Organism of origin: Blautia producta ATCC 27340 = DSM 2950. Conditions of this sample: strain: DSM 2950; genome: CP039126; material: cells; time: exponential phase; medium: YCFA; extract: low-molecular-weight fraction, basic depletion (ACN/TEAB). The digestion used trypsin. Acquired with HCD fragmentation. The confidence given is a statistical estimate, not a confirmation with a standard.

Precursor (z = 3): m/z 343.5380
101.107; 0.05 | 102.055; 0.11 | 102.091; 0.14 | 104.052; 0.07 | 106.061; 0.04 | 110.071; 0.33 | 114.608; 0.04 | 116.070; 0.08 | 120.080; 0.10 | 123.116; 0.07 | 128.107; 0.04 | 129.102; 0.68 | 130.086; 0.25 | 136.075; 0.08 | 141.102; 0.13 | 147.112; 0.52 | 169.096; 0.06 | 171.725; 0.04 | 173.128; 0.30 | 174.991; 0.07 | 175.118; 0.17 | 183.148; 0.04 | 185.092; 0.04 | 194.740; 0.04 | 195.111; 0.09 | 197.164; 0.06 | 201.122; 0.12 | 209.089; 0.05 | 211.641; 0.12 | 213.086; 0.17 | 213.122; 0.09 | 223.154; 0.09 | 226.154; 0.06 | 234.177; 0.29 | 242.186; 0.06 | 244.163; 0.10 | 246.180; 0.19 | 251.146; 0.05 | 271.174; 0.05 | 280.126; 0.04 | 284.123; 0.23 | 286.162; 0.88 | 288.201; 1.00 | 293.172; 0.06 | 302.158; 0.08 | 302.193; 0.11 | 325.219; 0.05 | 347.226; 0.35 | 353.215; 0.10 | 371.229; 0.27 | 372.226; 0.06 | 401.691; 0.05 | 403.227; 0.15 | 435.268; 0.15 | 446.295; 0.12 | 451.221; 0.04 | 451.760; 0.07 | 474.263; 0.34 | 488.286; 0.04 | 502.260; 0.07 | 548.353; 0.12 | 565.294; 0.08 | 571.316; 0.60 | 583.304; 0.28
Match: KIEPDVTVK (0.99)
Chemical formula: C46H81N11O15
Theoretical neutral mass: 1027.5914 Da
Precursor error: +0.8 ppm
Matched intensity: 29%
Bonds covered: 6 of 8
Taxon: Blautia producta
Measured neutral mass: 1027.592 Da
Order not fixed by the main ion series: K1-I2, P4-D5
Peak annotations:
101.107  a1
102.055  imm. E
129.102  y1-H2O
130.086  y1-NH3
147.112  y1
242.186  b2
246.180  y2
347.226  y3
353.215  b3-H2O
371.229  b3
446.295  y4
565.294  b5-H2O
583.304  b5